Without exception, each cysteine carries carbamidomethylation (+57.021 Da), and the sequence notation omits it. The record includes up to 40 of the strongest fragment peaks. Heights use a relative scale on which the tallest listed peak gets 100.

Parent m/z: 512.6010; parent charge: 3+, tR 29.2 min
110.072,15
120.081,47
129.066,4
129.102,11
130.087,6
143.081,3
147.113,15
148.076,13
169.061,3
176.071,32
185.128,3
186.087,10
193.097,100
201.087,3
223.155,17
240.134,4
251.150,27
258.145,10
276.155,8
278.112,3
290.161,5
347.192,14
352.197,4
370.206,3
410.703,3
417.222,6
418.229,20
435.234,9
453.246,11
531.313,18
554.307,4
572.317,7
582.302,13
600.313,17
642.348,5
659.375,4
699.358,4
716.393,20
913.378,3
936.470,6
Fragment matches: -
Rank 1: unknown
Neutral mass: 1534.781 Da

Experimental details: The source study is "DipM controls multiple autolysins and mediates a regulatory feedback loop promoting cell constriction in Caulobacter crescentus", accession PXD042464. Species sampled: Caulobacter vibrioides. Conditions of this sample: strain: NA1000 derivative; material: cells; extract: anti-FLAG co-immunoprecipitation after formaldehyde crosslinking. Proteins were digested with trypsin. Tandem mass spectra were obtained on Q Exactive Plus by means of HCD fragmentation.